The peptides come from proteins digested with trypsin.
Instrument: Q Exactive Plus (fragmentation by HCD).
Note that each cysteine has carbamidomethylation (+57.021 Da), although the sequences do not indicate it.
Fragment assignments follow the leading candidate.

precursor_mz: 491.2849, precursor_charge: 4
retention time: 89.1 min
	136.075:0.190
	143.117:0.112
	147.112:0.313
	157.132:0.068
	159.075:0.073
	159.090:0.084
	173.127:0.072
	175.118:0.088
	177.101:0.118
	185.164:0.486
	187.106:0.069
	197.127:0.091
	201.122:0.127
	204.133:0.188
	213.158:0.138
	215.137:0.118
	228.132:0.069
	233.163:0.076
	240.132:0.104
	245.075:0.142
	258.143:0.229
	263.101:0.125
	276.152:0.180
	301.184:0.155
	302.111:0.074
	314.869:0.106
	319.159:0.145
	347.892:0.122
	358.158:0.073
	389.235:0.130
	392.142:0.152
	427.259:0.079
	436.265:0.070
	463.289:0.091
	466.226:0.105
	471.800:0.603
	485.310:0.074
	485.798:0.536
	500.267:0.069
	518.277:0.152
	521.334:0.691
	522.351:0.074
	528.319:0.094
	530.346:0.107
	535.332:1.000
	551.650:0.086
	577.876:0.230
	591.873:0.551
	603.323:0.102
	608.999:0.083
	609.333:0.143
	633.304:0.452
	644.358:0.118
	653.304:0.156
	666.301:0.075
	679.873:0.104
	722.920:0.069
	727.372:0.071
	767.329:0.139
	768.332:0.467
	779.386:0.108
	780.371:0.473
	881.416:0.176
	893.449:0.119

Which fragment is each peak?
147.11: y1; 276.15: y2; 389.24: y3; 518.28: y4; 633.30: y5; 780.37: y6; 893.45: y7; 436.27: b7 2+; 485.80: b8 2+; 535.33: b9 2+; 591.87: b10 2+; 722.92: b12 2+; 258.14: y2-H2O; 500.27: y4-H2O; 427.26: b7-H2O 2+; 358.16: DEI internal; 392.14: FDE internal

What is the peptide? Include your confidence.
VRRKPFSVVLFDEIEK
Reliability: high

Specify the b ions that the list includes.
b7, b8, b9, b10 and b12.